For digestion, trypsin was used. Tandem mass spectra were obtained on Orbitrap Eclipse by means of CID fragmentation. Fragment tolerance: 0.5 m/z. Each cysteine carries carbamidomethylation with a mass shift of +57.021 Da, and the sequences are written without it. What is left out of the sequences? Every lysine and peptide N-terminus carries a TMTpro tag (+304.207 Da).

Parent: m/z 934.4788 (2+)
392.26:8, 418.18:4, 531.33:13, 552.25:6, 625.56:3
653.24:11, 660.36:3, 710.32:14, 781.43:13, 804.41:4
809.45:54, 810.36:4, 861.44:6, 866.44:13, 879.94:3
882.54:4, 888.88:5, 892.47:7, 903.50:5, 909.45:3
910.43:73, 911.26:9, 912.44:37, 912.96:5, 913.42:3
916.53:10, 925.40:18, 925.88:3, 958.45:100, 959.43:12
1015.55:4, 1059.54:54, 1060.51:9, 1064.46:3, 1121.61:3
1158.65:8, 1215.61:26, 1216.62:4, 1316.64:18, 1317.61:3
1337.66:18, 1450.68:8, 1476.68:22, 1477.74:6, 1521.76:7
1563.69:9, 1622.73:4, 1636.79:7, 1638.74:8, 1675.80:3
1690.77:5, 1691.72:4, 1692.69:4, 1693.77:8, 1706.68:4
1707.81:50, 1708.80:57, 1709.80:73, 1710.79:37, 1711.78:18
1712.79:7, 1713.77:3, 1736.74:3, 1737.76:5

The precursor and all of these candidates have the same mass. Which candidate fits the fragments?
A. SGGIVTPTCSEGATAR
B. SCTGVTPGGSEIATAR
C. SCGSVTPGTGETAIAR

The answer is SCTGVTPGGSEIATAR, option B. Compare the matched b and y ions: 10 for A, 24 for B and 9 for C.

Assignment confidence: 99%
Peak annotations: y10 = 958.45 | b6 = 910.43 | y11 = 1059.54 | b5 = 809.45 | y13 = 1215.61 | y15 = 1476.68 | b11 = 1337.66 | precursor-18(2+) = 925.40 | y14 = 1316.64 | b4 = 710.32 | y5 = 531.33 | a5 = 781.43 | y10+i = 959.43 | b3 = 653.24 | b6+i = 911.26 | y11+i = 1060.51 | y12 = 1158.65 | b15 = 1693.77 | b12 = 1450.68 | b1 = 392.26 | b13 = 1521.76 | b6-18 = 892.47 | b2 = 552.25 | y15+i = 1477.74 | y9 = 861.44 | y13+i = 1216.62 | a6 = 882.54 | b14 = 1622.73 | b5+i = 810.36 | y8 = 804.41 | y4 = 418.18 | y14+i = 1317.61 | b9 = 1121.61 | b8 = 1064.46 | b15-18 = 1675.80 | y6 = 660.36